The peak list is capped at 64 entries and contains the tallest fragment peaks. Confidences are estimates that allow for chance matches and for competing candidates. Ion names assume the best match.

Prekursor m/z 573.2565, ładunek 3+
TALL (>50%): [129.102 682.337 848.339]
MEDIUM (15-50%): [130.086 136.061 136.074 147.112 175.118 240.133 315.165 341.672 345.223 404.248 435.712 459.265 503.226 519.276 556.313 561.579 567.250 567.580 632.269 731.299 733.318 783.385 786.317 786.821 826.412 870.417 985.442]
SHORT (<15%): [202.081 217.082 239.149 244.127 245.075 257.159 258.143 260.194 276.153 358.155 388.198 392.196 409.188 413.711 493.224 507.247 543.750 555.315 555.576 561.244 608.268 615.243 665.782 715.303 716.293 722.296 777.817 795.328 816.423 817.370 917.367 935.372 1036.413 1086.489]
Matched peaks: [(147.112, "y1"), (276.153, "y2"), (404.248, "y3"), (519.276, "y4"), (682.337, "y5"), (341.672, "y5++"), (783.385, "y6"), (392.196, "y6++"), (870.417, "y7"), (435.712, "y7++"), (985.442, "y8"), (493.224, "y8++"), (1086.489, "y9"), (543.750, "y9++"), (608.268, "y10++"), (665.782, "y11++"), (731.299, "y12++"), (795.328, "y13++"), (257.159, "b2"), (388.198, "b3"), (503.226, "b4"), (632.269, "b5"), (733.318, "b6"), (848.339, "b7"), (935.372, "b8"), (1036.413, "b9"), (786.317, "b13++"), (129.102, "y1-H2O"), (130.086, "y1-NH3"), (258.143, "y2-H2O"), (722.296, "y12-H2O++"), (786.821, "y13-NH3++"), (239.149, "b2-H2O"), (240.133, "b2-NH3"), (615.243, "b5-NH3"), (715.303, "b6-H2O"), (716.293, "b6-NH3"), (358.155, "b6-H2O++"), (917.367, "b8-H2O"), (777.817, "b13-NH3++"), (567.250, "precursor-H2O+++"), (567.580, "precursor-NH3+++"), (217.082, "internal TD"), (244.127, "internal DK"), (245.075, "internal DE"), (136.074, "imm(Y)")]
Leading candidate: KQMDETDSTYDKEK (prob. 99%)
Molecular formula: C70H112N18O30S | Calculated monoisotopic mass: 1716.7512 Da | Share of listed intensity explained: 77% | Bond coverage: 13 of 13 | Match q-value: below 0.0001 | Neutral mass: 1716.748 Da | Order not fixed by the main ion series: none

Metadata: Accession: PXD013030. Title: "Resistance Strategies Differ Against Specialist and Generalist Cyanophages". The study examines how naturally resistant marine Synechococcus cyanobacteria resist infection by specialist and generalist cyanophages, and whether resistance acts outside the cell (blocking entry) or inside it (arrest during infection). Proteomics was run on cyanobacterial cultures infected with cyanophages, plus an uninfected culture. The proteins underwent trypsin digestion. MS/MS on Q Exactive, fragmentation by HCD.